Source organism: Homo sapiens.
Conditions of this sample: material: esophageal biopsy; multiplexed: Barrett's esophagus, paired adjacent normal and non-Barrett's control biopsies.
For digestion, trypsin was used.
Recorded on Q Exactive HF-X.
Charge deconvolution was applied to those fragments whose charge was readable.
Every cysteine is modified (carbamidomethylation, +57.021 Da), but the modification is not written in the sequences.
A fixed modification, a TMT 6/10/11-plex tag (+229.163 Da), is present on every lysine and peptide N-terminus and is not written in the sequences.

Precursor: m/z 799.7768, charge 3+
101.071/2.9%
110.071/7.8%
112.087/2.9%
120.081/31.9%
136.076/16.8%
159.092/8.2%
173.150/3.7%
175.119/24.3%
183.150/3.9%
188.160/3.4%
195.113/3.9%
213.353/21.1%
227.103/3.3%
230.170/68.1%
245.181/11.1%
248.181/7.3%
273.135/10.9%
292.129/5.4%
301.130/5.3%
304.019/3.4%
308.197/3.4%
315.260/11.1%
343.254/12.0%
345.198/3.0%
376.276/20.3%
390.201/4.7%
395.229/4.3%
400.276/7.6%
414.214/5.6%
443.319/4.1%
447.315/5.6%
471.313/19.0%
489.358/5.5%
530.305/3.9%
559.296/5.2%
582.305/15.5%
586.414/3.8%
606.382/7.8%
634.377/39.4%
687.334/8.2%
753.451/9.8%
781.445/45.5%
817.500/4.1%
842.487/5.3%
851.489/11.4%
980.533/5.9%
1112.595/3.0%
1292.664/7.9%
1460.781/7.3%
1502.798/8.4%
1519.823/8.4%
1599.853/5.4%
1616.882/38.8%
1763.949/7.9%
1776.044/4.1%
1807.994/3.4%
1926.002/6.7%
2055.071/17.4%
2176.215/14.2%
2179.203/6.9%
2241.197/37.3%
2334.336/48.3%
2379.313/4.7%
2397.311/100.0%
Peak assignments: 112.087 -> Imm-R-NH3, 120.081 -> Imm-F, 136.076 -> Imm-Y, 175.119 -> y1, 230.170 -> tag ion, 292.129 -> int. GAY, 308.197 -> int. PPL, 315.260 -> a1, 343.254 -> b1, 395.229 -> int. PPLS, 400.276 -> b2, 443.319 -> a3, 471.313 -> b3, 530.305 -> int. LRPY, 582.305 -> y4, 606.382 -> a4, 634.377 -> b4, 753.451 -> a5, 781.445 -> b5, 851.489 -> y6, 980.533 -> y7, 1292.664 -> y10-NH3, 1502.798 -> y12-NH3, 1519.823 -> y12, 1599.853 -> y13-NH3, 1616.882 -> y13, 1763.949 -> y14, 2055.071 -> y17, 2397.311 -> parent
Candidate: IGAYFPPLSLEELRPYFR [99%]
Calculated mass: 2396.3095 Da
Mass error: -0.4 ppm
Matched intensity: 64%
Bonds covered: 10 of 17
Protein's organism: Homo sapiens
Observed mass: 2396.309 Da